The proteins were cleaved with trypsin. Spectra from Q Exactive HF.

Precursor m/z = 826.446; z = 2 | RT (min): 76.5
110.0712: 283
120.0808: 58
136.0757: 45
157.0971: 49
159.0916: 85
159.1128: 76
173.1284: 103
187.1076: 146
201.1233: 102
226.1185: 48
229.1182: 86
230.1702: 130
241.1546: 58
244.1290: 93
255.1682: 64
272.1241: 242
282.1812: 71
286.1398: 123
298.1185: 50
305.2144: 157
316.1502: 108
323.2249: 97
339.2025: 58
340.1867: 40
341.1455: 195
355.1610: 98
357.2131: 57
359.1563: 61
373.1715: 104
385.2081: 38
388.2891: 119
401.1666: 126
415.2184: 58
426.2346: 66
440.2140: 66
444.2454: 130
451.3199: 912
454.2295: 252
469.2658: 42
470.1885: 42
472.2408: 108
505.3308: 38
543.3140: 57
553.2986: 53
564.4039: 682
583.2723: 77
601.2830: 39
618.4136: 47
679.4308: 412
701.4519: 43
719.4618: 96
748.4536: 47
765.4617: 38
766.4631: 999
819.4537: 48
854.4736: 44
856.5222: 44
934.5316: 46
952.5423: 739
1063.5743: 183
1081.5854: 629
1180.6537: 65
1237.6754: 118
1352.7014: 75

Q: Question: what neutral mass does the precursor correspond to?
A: Multiplying (m/z − 1.00728) by 2 gives a neutral mass of 1650.877 Da.

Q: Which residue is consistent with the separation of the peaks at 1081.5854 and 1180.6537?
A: The spacing of 99.0683 matches valine (V), whose residue mass is 99.0684.

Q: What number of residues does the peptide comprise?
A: Residue count: 12.

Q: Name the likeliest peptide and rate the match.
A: VSIDGVEWSDIK[TMTpro] (prob. 99%)

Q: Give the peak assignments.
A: y1 at 451.3199, y2 at 564.4039, y3 at 679.4308, y4 at 766.4631, y5 at 952.5423, y6 at 1081.5854, y7 at 1180.6537, y8 at 1237.6754, y9 at 1352.7014, b2 at 187.1076, b4 at 415.2184, b5 at 472.2408, y4-H2O at 748.4536, y5-H2O at 934.5316, y6-H2O at 1063.5743, b3-H2O at 282.1812, b5-H2O at 454.2295, b6-H2O at 553.2986, a2 at 159.1128, a5 at 444.2454, int GV at 157.0971, int SI-CO at 173.1284, int SI at 201.1233, int ID at 229.1182, int DGV at 272.1241, int IDG at 286.1398, int SID at 316.1502, int SIDG at 373.1715, int IDGV at 385.2081, int DGVE at 401.1666, immonium W at 159.0916, tag ion at 305.2144

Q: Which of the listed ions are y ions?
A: y1, y2, y3, y4, y5, y6, y7, y8 and y9.

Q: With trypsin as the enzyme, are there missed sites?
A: Zero missed sites.